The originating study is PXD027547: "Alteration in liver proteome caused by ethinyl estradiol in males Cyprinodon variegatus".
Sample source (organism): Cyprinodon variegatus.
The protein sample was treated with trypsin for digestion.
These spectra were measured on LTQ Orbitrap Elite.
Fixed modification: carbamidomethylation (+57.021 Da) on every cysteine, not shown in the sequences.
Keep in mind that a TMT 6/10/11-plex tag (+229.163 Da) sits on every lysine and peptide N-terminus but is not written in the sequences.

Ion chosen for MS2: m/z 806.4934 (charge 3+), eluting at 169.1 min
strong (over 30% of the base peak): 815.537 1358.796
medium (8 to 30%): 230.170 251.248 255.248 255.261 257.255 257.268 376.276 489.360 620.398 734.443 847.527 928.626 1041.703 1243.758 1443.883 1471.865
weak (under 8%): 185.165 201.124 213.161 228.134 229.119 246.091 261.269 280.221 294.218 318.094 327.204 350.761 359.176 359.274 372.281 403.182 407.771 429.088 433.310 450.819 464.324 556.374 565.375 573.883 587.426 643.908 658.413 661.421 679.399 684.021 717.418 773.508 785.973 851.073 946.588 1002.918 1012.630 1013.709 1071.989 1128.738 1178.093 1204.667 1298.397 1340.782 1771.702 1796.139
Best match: KLDILSN(deam)DLVINMIK
Match confidence: fair, 80%
Other contenders: KLDILSN(deam)DLVINMLK (speculative, 15%)
Mass alone cannot separate the I and L versions.
Precursor neutral mass: 2416.458 Da
Marked peaks for the leading candidate: [(185.165, "int(LV-CO)"), (201.124, "int(LS)"), (213.161, "int(LV)"), (228.134, "int(IN)"), (229.119, "int(LD)"), (230.170, "cleaved tag"), (246.091, "int(NM)"), (294.218, "b1(2+)"), (318.094, "int(SN(deam)D)"), (327.204, "int(VIN)"), (350.761, "b2(2+)"), (359.176, "int(INM)"), (376.276, "y1"), (489.360, "y2"), (587.426, "b1"), (620.398, "y3"), (717.418, "y4-NH3"), (734.443, "y4"), (785.973, "b10(2+)"), (815.537, "b3"), (847.527, "y5"), (928.626, "b4"), (946.588, "y6"), (1013.709, "a5"), (1041.703, "b5"), (1128.738, "b6"), (1243.758, "b7"), (1340.782, "b8-H2O"), (1358.796, "b8"), (1443.883, "a9"), (1471.865, "b9")]